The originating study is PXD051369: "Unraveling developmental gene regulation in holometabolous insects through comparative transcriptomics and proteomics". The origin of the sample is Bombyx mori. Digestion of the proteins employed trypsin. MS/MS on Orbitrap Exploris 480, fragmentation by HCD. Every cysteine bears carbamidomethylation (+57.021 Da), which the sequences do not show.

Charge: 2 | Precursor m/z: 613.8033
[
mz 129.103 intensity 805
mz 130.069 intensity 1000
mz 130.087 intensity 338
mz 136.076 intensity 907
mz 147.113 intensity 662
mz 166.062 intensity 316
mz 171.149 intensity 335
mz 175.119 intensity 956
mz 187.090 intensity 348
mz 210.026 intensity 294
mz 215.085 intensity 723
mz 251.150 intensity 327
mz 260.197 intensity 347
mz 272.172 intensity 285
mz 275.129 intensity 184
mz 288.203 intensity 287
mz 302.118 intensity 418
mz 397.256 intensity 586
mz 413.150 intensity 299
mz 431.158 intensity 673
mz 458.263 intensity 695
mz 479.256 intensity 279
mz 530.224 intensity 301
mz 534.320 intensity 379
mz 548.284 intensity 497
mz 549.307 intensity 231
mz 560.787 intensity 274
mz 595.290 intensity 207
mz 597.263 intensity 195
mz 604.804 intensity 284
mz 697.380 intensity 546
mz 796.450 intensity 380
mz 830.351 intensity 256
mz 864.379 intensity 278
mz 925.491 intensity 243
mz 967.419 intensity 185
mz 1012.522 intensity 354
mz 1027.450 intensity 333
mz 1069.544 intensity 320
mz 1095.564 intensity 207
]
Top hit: [Delta:H(2)C(2)]-MGSEVYHHLK
Certainty: likely, 80%
Runners-up: none
Precursor neutral mass: 1225.592 Da
Ion assignments: {"y1 +K": 147.113, "y2 +L": 260.197, "y3 +H": 397.256, "y4 +H": 534.320, "y5 +Y": 697.380, "y6 +V": 796.450, "y7 +E": 925.491, "y8 +S": 1012.522, "y9 +G": 1069.544, "b2 +[Delta:H(2)C(2)]-MG": 215.085, "b3 +S": 302.118, "b4 +E": 431.158, "b5 +V": 530.224, "b7 +YH": 830.351, "b8 +H": 967.419, "y1-H2O": 129.103, "y1-NH3": 130.087, "b4-H2O": 413.150, "a1": 130.069, "a2": 187.090, "precursor-H2O 2+": 604.804, "int(HL)": 251.150, "immonium Y": 136.076}